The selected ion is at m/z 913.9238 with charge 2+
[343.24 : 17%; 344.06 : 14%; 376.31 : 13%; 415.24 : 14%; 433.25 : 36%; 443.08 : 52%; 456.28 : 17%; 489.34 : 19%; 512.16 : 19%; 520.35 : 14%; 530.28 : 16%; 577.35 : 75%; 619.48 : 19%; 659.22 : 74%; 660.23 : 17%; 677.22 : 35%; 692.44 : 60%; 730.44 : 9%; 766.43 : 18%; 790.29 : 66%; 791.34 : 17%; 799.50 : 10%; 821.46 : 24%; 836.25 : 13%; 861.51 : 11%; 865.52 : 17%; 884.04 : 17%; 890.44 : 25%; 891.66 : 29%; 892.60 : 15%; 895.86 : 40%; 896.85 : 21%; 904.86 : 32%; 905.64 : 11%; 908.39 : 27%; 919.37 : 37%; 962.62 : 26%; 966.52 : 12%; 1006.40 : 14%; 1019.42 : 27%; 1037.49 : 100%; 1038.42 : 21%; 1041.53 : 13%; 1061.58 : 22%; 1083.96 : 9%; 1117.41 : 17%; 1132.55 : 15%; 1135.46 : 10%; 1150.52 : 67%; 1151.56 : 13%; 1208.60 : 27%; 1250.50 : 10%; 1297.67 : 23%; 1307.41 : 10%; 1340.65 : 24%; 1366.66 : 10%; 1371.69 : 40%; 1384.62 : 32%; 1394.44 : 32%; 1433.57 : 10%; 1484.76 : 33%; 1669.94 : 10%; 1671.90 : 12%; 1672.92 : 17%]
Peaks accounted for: 344.06 = b_2; 376.31 = y_1; 415.24 = y_2-H2O or a_3; 433.25 = y_2; 443.08 = b_3; 512.16 = b_4-H2O; 520.35 = y_3; 530.28 = b_4; 577.35 = y_4; 659.22 = b_5-H2O; 660.23 = b_5-H2O isotope; 677.22 = b_5; 692.44 = y_5; 790.29 = b_6; 791.34 = b_6 isotope; 821.46 = y_6; 890.44 = y_7-H2O; 904.86 = prec-H2O²⁺; 908.39 = y_7; 919.37 = b_7; 1006.40 = b_8; 1019.42 = y_8-H2O; 1037.49 = y_8; 1038.42 = y_8 isotope; 1117.41 = b_9-H2O; 1132.55 = y_9-H2O; 1135.46 = b_9; 1150.52 = y_9; 1151.56 = y_9 isotope; 1250.50 = b_10; 1297.67 = y_10; 1307.41 = b_11; 1366.66 = y_11-H2O; 1384.62 = y_11; 1394.44 = b_12; 1433.57 = b_13-H2O
Sequence: C(nem)DVSFLESEDGSGK(tmt) (99%)
Modifications: N-ethylmaleimide on C1 and a TMT 6/10/11-plex tag on K14
Formula: C74[13C]4H120N17[15N]O30S
Precursor mass error: +4.8 ppm
Explained intensity: 67%
Taxon: Mus musculus
Measured neutral mass: 1825.833 Da

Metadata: Species of origin: Mus musculus. Digestion protease: trypsin. Instrument: LTQ Orbitrap Velos, CID. Fragments were measured at unit resolution, so match them within 0.5 m/z.